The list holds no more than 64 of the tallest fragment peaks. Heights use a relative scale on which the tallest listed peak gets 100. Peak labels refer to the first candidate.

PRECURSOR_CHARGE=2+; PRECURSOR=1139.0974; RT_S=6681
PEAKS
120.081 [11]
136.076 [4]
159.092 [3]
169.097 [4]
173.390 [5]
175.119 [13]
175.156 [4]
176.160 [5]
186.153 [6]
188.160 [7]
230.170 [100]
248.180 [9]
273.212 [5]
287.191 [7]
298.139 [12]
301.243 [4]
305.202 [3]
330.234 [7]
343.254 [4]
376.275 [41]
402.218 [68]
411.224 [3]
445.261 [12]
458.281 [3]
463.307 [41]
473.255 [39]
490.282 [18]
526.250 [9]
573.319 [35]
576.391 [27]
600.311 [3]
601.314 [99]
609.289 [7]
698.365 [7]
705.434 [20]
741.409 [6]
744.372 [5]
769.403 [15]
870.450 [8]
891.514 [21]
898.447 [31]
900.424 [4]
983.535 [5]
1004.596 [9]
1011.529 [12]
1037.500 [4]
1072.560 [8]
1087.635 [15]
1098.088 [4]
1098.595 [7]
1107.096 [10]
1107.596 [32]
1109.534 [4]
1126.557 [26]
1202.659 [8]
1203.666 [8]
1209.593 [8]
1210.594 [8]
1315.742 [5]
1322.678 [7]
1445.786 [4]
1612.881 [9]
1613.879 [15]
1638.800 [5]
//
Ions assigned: y(1) +K[TMT6plex] at 376.275; y(2) +S at 463.307; y(3) +I at 576.391; y(4) +E at 705.434; y(5) +W at 891.514; y(6) +L at 1004.596; b(1) +[TMT6plex]-G at 287.191; b(2) +D at 402.218; b(3) +A at 473.255; b(4) +Q at 601.314; b(5) +P at 698.365; b(6) +A at 769.403; b(7) +E at 898.447; b(8) +I at 1011.529; b(9) +D at 1126.557; y(7)-CH4SO at 1087.635; y(8)-CH4SO at 1202.659; y(9)-CH4SO at 1315.742; y(12)-CH4SO at 1612.881; b(9)-NH3 at 1109.534; b(10)-CH4SO at 1209.593; b(11)-CH4SO at 1322.678; a(3) at 445.261; a(4) at 573.319; a(6) at 741.409; a(7) at 870.450; a(8) at 983.535; prec-CH4SO²⁺ at 1107.096; int PA at 169.097; int PAE at 298.139; int PAEI at 411.224; int PAEID at 526.250; imm. W at 159.092; whole tag at 230.170; y(8)-CH4SO M+1 at 1203.666; b(10)-CH4SO M+1 at 1210.594; y(12)-CH4SO M+1 at 1613.879
Sequence: [TMT6plex]-GDAQPAEIDM[Oxidation]LWEISK[TMT6plex] 99%
Matched intensity: 80%; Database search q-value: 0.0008; Source protein: NADH dehydrogenase [ubiquinone] flavoprotein 1, mitochondrial (ND-51, Q9VMI3); Position in protein: 417-432; Precursor neutral mass: 2276.180 Da; Order not shown by the fragments: none

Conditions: In terms of species, the sample is from Drosophila melanogaster. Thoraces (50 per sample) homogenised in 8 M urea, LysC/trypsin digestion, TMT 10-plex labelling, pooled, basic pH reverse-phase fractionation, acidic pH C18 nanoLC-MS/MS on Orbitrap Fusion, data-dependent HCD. The sample: run type: fraction series; strain: w1118; material: thorax (skeletal muscle), male; mixed conditions: age 1 week and 8 weeks; fraction: 13. Peptides were produced with trypsin as the protease. Measured on Orbitrap Fusion (HCD).